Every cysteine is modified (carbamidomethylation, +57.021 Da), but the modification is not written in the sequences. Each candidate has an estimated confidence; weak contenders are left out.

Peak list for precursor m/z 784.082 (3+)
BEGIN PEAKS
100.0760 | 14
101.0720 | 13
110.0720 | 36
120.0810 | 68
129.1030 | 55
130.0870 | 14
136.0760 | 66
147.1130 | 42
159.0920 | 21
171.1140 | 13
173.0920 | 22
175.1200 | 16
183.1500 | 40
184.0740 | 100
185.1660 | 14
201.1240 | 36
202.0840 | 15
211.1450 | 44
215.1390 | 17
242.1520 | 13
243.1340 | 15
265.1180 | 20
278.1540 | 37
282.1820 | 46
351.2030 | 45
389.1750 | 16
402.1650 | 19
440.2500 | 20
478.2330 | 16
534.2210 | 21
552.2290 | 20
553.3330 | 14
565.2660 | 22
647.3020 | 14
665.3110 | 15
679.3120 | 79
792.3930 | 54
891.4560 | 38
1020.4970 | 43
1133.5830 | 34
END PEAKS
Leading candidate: ATDTYIPLASALLEVLNSAEMK
Posterior probability: 0.99
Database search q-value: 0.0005
Protein match: Ribosome assembly protein Noc2 (NCU02066, Q7SEZ7)
Species: Neurospora crassa
Precursor neutral mass: 2349.224 Da
Fragment matches: 129.1030 = y1-H2O+ | 130.0870 = y1-NH3+ | 136.0760 = imm. Y | 147.1130 = y1+ | 173.0920 = b2+ | 183.1500 = internal-IP-CO | 202.0840 = internal-NS | 211.1450 = internal-IP | 215.1390 = internal-LE-CO | 243.1340 = internal-LE | 265.1180 = internal-TY | 278.1540 = y2+ | 282.1820 = internal-PLA | 402.1650 = internal-NSAE | 440.2500 = internal-PLASA | 478.2330 = y4+ | 534.2210 = b5-H2O+ | 552.2290 = b5+ | 553.3330 = internal-PLASAL | 565.2660 = y5+ | 647.3020 = b6-H2O+ | 665.3110 = b6+ | 679.3120 = y6+ | 792.3930 = y7+ | 891.4560 = y8+ | 1020.4970 = y9+ | 1133.5830 = y10+

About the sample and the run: The analysed material came from Neurospora crassa. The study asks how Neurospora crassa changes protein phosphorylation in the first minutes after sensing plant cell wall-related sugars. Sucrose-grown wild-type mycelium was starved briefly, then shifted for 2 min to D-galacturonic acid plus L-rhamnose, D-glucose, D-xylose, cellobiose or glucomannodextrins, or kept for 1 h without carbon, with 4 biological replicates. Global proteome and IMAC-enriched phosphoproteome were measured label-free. Recorded for this sample: strain: FGSC 2489; genotype: wild type; medium: Vogel's salts, pre-grown on 2% sucrose; treatment: D-xylose; dose: 2 mM; time: 2 minute. enzyme=trypsin. Data acquired on Q Exactive.